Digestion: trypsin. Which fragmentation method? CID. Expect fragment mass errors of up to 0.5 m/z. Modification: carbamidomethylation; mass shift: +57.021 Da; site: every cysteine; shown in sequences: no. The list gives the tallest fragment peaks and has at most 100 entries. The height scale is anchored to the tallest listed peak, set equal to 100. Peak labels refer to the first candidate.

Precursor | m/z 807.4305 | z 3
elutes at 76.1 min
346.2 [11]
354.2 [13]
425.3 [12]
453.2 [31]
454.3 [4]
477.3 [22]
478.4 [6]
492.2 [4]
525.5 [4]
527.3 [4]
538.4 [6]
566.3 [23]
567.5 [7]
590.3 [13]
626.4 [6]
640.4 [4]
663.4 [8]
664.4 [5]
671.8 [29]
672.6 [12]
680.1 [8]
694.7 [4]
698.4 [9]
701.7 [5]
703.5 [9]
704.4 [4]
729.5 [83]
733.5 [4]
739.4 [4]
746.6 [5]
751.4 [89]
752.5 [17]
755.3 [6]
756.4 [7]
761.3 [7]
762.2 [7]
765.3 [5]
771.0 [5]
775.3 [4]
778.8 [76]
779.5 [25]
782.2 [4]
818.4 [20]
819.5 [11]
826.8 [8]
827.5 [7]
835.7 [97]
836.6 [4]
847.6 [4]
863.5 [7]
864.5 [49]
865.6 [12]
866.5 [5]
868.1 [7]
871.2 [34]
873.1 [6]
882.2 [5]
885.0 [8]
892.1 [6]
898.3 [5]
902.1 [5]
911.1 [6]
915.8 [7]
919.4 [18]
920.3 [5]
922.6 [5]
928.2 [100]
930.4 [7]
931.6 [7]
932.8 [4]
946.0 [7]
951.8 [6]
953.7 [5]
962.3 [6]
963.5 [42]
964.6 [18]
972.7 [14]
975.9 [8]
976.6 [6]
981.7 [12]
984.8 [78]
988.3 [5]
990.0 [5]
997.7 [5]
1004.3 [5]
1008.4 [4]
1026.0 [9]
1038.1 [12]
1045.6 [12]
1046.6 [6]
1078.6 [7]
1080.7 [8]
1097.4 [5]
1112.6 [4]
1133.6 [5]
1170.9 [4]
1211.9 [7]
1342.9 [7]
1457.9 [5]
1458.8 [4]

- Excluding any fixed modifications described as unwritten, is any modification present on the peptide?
  Yes, modified as follows: cyclisation to pyroglutamate on the N-terminus.

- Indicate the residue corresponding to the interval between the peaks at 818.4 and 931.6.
  The gap is 113.2, which matches leucine or isoleucine (L/I), residue mass 113.1.

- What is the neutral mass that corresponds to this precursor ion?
  That works out to 2419.270 Da: (m/z − 1.00728) × 3.

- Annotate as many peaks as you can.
  346.2 [y3]; 477.3 [y4]; 590.3 [y5]; 703.5 [y6]; 818.4 [y7]; 931.6 [y8]; 1045.6 [y9]; 671.8 [y12^2]; 1457.9 [y13]; 729.5 [y13^2]; 778.8 [y14^2]; 835.7 [y15^2]; 871.2 [y16^2]; 928.2 [y17^2]; 984.8 [y18^2]; 354.2 [b3]; 453.2 [b4]; 566.3 [b5]; 751.4 [b7]; 864.5 [b8]; 963.5 [b9]; 1078.6 [b10]; 972.7 [b18^2]; 1038.1 [b19^2]; 425.3 [a4]; 454.3 [b4 isotope]; 478.4 [y4 isotope]; 704.4 [y6 isotope]; 752.5 [b7 isotope]; 819.5 [y7 isotope]; 865.6 [b8 isotope]; 964.6 [b9 isotope]; 1046.6 [y9 isotope]; 1458.8 [y13 isotope]

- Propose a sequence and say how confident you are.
  1. [Gln->pyro-Glu]-QLEVINAIVDPSLNLDLLMGNR (99%)

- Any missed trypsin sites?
  The peptide contains none.

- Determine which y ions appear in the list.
  y3, y4, y5, y6, y7, y8, y9, y12, y13, y14, y15, y16, y17 and y18.

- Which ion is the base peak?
  The m/z 928.2 peak is y17^2, meaning the last 17 residues (NAIVDPSLNLDLLMGNR), charge 2+.

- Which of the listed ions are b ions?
  b3, b4, b5, b7, b8, b9, b10, b18 and b19.